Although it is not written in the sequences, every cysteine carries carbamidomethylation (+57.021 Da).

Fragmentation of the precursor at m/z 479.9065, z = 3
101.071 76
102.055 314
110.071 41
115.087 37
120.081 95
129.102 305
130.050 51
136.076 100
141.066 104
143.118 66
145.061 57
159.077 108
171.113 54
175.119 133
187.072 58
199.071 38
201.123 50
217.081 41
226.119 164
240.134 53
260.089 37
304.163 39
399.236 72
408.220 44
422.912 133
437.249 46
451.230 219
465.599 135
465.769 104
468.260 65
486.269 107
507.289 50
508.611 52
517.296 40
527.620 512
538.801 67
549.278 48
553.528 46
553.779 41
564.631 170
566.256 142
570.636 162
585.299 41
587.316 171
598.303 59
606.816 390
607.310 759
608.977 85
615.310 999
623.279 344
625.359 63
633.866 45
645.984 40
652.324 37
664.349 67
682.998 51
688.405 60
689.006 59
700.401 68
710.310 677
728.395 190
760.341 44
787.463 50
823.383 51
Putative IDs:
1) RLESEISGDFER (good)
2) RLESELSGDFER (speculative)
Mods: none
Calculated monoisotopic mass: 1436.6896 Da
Precursor error: +5.6 ppm
Share of listed intensity explained: 45%
Backbone bonds with an ion: 9 of 11
Observed mass: 1436.698 Da
Order not shown by the fragments: R1-E3
Ion assignments (best match): 102.055: E immonium; 120.081: F immonium; 175.119: y1; 226.119: y3++; 260.089: internal SGD; 304.163: y2; 399.236: b3; 408.220: b7++; 451.230: y3; 468.260: b4-H2O; 486.269: b4; 566.256: y4; 587.316: a5; 615.310: b5; 623.279: y5; 700.401: a6; 710.310: y6; 728.395: b6

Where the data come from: Recorded for this sample: material: tempeh; extract: SDS lysate, S-Trap tryptic peptides. Digestion: trypsin. Acquired on Orbitrap Exploris 480 with HCD.